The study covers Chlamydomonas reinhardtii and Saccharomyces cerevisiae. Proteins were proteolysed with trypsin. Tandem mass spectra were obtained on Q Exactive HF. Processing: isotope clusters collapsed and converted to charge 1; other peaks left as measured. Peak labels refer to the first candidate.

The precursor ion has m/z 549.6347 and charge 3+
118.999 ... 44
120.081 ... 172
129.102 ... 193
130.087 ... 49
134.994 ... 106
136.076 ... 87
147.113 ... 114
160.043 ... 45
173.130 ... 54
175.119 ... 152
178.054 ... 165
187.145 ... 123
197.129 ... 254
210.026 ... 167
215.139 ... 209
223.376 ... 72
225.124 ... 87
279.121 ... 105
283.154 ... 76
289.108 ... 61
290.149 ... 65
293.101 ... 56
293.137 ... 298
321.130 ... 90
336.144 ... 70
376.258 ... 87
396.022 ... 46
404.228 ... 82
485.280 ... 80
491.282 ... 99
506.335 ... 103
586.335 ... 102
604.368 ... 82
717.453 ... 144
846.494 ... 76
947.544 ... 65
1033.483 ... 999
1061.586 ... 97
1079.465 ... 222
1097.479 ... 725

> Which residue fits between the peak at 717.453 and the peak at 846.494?
The step is 129.041; glutamate (E) has residue mass 129.043 and matches it.

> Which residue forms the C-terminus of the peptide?
Residue: lysine (K).

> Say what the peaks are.
a(2) 215.139, y(1)-H2O 129.102, y(6) 717.453, y(1) 147.113, y(4) 491.282, y(9) 1061.586, b(2)-H2O 225.124, y(3) 376.258, y(5) 604.368, y(7) 846.494, y(8) 947.544, y(1)-NH3 130.087

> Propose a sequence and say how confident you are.
ELETLNTELIDTKK
Estimated confidence: 0.99
Other contenders: none